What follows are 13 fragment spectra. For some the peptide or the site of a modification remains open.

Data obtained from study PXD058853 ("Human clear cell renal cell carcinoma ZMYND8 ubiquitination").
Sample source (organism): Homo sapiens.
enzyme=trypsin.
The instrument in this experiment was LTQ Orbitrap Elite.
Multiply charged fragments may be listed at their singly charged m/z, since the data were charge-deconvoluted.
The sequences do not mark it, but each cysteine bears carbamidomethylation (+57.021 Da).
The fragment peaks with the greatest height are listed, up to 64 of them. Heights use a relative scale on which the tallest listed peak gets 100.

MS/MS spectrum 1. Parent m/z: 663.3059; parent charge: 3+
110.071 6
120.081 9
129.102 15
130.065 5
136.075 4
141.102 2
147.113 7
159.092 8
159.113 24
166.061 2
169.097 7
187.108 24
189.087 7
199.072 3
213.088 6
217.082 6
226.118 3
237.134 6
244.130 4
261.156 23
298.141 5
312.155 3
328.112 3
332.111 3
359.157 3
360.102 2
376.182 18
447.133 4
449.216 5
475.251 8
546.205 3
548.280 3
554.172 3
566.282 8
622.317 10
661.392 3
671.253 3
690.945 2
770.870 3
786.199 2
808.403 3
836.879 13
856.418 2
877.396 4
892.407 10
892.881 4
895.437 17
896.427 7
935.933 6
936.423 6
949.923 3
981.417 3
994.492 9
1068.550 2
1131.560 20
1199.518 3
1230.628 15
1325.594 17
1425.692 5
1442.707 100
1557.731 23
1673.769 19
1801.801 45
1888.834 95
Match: VSEDDPDVHVSWFVDNK, 0.99
Modified residues: none | Intensity explained: 85% | Cleavages seen: 15 of 16 | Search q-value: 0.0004 | Stretches of unproven order: P6-D7
Annotated peaks:
mz,ion
110.07,immonium H
120.08,immonium F
129.10,y1-H2O
147.11,y1
159.09,immonium W
159.11,a2
169.10,b2-H2O
187.11,b2
189.09,int SE-CO
199.07,int SE-H2O
213.09,int DP
217.08,int SE
237.13,int VH
244.13,y2-NH3
261.16,y2
298.14,b3-H2O
312.16,int PDV
328.11,int DDP
332.11,int SED
359.16,y3-NH3
360.10,int EDD
376.18,y3
447.13,int SEDD
449.22,int PDVH
475.25,y4
546.21,b5
548.28,int PDVHV
566.28,y9++
622.32,y5
808.40,y6
836.88,y14++
892.41,y15-H2O++
895.44,y7
994.49,y8
1131.56,y9
1230.63,y10
1425.69,y12-NH3
1442.71,y12
1557.73,y13
1801.80,y15
1888.83,y16

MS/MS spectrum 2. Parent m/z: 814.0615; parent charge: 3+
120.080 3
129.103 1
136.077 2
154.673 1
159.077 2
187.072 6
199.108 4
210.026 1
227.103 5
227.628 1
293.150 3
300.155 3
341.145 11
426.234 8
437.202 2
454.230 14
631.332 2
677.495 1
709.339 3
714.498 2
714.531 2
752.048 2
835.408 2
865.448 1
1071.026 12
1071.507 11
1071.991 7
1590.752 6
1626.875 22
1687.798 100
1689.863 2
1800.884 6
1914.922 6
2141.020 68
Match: no confident match

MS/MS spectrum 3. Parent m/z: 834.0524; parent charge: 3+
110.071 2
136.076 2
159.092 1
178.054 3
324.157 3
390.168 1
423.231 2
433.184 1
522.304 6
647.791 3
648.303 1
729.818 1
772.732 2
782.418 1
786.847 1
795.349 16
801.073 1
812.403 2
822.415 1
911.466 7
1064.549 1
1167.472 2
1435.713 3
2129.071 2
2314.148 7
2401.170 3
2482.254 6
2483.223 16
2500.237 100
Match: HSVVVPYEPPEVGSDCTTIHYN, 0.90
Modified residues: only the fixed ones | Intensity explained: 23% | Cleavages seen: 7 of 21 | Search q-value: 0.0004 | Stretches of unproven order: H1-V4, P6-Y7, P9-V12, G13-T17, T18-I19, H20-N22
Annotated peaks:
mz,ion
110.07,immonium H
136.08,immonium Y
324.16,y5++
390.17,int PYE
423.23,b4
433.18,y3
522.30,b5
782.42,b7
786.85,y14-NH3++
795.35,y14++
911.47,b8
1167.47,y10

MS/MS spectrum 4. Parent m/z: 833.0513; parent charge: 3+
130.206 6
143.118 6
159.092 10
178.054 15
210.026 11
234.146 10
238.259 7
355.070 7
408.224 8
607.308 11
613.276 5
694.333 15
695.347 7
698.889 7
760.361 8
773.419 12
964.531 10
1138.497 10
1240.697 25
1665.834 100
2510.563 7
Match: GLDQQFAGLDLNSSDNQSGGSTASK, 0.90
Modified residues: none | Intensity explained: 22% | Cleavages seen: 6 of 24 | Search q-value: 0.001 | Stretches of unproven order: G1-A7, G8-N12, S14-Q17, G19-A23, S24-K25
Annotated peaks:
mz,ion
143.12,a2
234.15,y2
607.31,y7
613.28,y13++
694.33,y8
760.36,b7
1138.50,y12

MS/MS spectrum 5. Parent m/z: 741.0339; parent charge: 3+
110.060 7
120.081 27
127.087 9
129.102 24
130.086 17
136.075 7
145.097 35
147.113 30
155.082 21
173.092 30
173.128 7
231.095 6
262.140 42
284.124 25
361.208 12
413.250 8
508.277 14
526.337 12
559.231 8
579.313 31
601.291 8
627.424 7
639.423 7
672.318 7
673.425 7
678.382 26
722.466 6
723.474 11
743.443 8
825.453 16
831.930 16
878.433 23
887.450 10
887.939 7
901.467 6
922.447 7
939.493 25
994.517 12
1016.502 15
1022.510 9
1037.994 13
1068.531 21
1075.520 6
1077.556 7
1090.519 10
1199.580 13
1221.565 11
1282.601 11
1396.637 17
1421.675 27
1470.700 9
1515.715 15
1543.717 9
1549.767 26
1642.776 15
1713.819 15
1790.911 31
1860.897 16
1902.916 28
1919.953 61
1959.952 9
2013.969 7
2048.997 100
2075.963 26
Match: ATEEQLKTVMENFVAFVDK plus a sodium ion in place of a proton (+21.982 Da), site not determined, 0.90
Annotated peaks:
mz,ion
120.08,immonium F
129.10,y1-H2O
130.09,y1-NH3
145.10,a2
147.11,y1
155.08,b2-H2O
173.09,b2
231.10,int TE
262.14,y2
284.12,b3-H2O
361.21,y3
508.28,y4
559.23,b5
579.31,y5
672.32,b6
678.38,y6
825.45,y7
831.93,y14++
887.45,y15-NH3++
901.47,b8
939.49,y8
1037.99,b18++
1075.52,y18++
1090.52,y9
1221.57,y10
1282.60,b11
1396.64,b12
1421.68,y12
1515.72,a13
1543.72,b13
1549.77,y13
1642.78,b14
1713.82,b15
1790.91,y15
1860.90,b16
1902.92,y16-NH3
1919.95,y16
1959.95,b17
2049.00,y17

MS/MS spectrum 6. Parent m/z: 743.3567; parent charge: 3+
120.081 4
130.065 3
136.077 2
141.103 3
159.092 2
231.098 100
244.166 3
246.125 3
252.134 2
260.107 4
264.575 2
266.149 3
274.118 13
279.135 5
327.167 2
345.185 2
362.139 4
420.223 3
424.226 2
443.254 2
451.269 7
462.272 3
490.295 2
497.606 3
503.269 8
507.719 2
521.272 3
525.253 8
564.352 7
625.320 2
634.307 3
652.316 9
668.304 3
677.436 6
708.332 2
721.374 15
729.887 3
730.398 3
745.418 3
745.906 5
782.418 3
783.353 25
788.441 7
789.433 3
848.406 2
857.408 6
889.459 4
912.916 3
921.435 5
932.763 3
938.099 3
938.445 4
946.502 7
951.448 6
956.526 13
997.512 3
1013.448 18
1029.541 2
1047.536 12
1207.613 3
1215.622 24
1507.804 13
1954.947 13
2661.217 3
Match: GAMPPAPVPAGTPAPPGPATMMPD, 0.90
Modified residues: none | Intensity explained: 46% | Cleavages seen: 8 of 23 | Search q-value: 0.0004 | Stretches of unproven order: G1-M3, P4-A6, P7-V8, P9-A10, G11-T12, P13-A14, P15-M21, P23-D24
Annotated peaks:
mz,ion
231.10,y2
252.13,int PPG
260.11,b3
266.15,int PPA
327.17,int PAGT
362.14,y3
420.22,int PAPPG
462.27,int PPAPV
521.27,int PPGPAT
525.25,b6
721.37,b8
889.46,b10
1013.45,y10
1047.54,b12
1215.62,b14

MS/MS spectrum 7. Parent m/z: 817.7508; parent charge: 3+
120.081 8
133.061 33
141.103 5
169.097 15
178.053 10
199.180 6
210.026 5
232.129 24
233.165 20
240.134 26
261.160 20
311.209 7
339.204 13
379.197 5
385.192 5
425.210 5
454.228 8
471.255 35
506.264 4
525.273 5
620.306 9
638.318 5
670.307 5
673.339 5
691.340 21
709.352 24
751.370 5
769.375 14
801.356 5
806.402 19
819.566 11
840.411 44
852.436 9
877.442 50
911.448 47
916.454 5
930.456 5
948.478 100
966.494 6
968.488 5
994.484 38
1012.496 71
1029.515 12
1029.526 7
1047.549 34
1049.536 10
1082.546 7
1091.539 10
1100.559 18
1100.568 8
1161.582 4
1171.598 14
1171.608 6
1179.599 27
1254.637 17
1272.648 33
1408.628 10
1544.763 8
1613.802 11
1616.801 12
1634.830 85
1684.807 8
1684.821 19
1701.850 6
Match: IFPPETSASVAATPPPSTASAPAAVN, 0.90
Modified residues: none | Intensity explained: 29% | Cleavages seen: 10 of 25 | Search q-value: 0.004 | Stretches of unproven order: I1-F2, P3-S9, P15-A21, P22-A24
Annotated peaks:
mz,ion
120.08,immonium F
133.06,y1
232.13,y2
233.17,a2
240.13,int APA
261.16,b2
339.20,int PAAV
379.20,int PPPS
454.23,y5-NH3
471.26,y5
930.46,b9
1029.53,b10
1082.55,y12
1100.56,b11
1161.58,y13-H2O
1171.60,b12
1179.60,y13
1254.64,b13-H2O
1272.65,b13

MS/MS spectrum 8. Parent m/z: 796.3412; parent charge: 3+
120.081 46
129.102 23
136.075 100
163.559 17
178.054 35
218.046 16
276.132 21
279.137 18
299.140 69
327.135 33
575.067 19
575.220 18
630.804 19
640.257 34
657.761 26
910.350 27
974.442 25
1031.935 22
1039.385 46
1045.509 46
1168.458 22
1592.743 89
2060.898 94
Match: YYANKYNGVFQECCQAEDK, 0.90
Modified residues: only the fixed ones | Intensity explained: 59% | Cleavages seen: 5 of 18 | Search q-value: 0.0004 | Stretches of unproven order: A3-G8, F10-Q11, C13-K19
Annotated peaks:
mz,ion
120.08,immonium F
129.10,y1-H2O
136.08,immonium Y
299.14,a2
327.14,b2
575.22,y9-H2O++
657.76,y10++
910.35,y7
974.44,b8
1039.39,y8
2060.90,y17

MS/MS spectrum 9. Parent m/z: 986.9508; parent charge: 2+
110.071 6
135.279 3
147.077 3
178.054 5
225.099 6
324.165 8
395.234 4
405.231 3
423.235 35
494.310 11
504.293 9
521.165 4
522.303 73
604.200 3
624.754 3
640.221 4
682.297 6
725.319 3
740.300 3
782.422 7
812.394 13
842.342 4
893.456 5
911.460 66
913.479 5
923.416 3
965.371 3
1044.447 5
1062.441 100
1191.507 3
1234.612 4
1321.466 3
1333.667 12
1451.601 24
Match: HSVVVPYEPPEVGSDCTT, 0.99
Modified residues: only the fixed ones | Intensity explained: 85% | Cleavages seen: 9 of 17 | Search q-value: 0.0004 | Stretches of unproven order: H1-S2, P6-Y7, P10-E11, G13-T18
Annotated peaks:
mz,ion
110.07,immonium H
225.10,b2
324.17,b3
405.23,b4-H2O
423.24,b4
494.31,a5
504.29,b5-H2O
522.30,b5
640.22,y6
782.42,b7
893.46,b8-H2O
911.46,b8
965.37,y9
1044.45,y10-H2O
1062.44,y10
1234.61,b11
1333.67,b12
1451.60,y13

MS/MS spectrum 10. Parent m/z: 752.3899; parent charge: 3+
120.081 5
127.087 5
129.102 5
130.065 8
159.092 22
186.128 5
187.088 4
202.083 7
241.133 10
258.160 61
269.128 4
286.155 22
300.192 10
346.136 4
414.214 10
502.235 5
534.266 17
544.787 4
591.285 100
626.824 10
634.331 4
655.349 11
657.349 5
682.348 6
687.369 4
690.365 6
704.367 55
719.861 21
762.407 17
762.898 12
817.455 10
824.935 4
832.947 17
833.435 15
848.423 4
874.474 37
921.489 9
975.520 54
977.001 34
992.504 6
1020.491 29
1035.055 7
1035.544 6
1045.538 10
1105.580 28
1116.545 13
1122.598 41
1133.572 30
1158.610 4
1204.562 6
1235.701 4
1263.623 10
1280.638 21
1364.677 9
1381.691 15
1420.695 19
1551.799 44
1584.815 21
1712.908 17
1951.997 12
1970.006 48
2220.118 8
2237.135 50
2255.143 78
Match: WVQEKPDHLFTGLIGGTSNR, 0.99
Modified residues: none | Intensity explained: 73% | Cleavages seen: 13 of 19 | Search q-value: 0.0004 | Stretches of unproven order: P6-H8, G16-R20
Annotated peaks:
mz,ion
120.08,immonium F
159.09,immonium W
202.08,int SN
258.16,a2
286.16,b2
414.21,b3
502.24,b8-NH3++
534.27,y5
591.29,y6
682.35,b11-H2O++
690.37,y19+++
704.37,y7
719.86,b12++
817.46,y8
832.95,b14++
874.47,y9
921.49,y17++
975.52,y10
977.00,y18-NH3++
1020.49,b8
1035.06,y19++
1105.58,a9
1116.55,b9-NH3
1122.60,y11
1133.57,b9
1263.62,b10-NH3
1280.64,b10
1364.68,b11-NH3
1381.69,b11
1420.70,b12-H2O
1551.80,b13
1584.82,y15
1712.91,y16
1952.00,y18-H2O
1970.01,y18

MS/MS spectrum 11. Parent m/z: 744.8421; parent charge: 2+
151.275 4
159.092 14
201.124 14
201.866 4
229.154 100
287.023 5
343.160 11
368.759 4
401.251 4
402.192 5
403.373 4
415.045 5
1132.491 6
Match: DINWDSSQWQPL, 0.70
Annotated peaks:
mz,ion
159.09,immonium W
201.12,a2
229.15,y2
343.16,b3
1132.49,b9

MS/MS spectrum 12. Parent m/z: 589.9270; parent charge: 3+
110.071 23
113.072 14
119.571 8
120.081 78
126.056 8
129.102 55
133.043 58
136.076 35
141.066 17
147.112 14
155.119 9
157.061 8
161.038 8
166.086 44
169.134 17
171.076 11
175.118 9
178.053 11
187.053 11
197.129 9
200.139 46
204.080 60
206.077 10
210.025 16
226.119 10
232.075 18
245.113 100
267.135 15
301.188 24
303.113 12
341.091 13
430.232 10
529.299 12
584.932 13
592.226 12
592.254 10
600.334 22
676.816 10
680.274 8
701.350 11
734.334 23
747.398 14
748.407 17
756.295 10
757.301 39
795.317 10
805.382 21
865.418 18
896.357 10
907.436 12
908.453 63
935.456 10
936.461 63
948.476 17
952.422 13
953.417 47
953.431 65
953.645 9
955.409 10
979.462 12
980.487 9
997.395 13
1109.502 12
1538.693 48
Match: CAADDKEACFAVEGPK, 0.99
Modified residues: only the fixed ones | Intensity explained: 27% | Cleavages seen: 9 of 15 | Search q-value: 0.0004 | Stretches of unproven order: C1-A2, D4-A8, G14-P15
Annotated peaks:
mz,ion
120.08,immonium F
129.10,y1-H2O
133.04,a1
147.11,y1
204.08,a2
232.08,b2
301.19,y3
303.11,b3
430.23,y4
529.30,y5
600.33,y6
747.40,y7
907.44,y8

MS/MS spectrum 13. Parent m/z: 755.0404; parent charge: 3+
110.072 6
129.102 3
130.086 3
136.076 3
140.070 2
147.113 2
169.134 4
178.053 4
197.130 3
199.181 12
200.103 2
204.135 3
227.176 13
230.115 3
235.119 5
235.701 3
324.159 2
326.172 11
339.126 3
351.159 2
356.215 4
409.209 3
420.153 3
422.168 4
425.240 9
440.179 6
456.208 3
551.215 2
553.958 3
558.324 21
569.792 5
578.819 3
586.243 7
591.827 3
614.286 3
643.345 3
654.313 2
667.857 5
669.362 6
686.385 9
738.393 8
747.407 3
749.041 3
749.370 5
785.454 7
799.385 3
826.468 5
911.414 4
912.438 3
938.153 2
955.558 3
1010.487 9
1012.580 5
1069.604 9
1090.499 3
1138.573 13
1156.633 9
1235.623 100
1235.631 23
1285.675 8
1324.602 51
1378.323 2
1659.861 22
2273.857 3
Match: QTGSTEPVEVPPELCHGIQGK, 0.90
Modified residues: only the fixed ones | Intensity explained: 44% | Cleavages seen: 8 of 20 | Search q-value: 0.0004 | Stretches of unproven order: Q1-T2, G3-E6, P7-E9, P12-L14, C15-Q19
Annotated peaks:
mz,ion
110.07,immonium H
129.10,y1-H2O
130.09,y1-NH3
147.11,y1
204.14,y2
230.12,b2
324.16,int PPE
326.17,int EPV
425.24,int PVEV
569.79,y10++
586.24,b6-H2O
667.86,y12++
749.04,p-H2O+++
749.37,p-NH3+++
799.39,y7
911.41,b9-H2O
1010.49,b10-H2O
1138.57,y10
1235.62,y11
1659.86,y15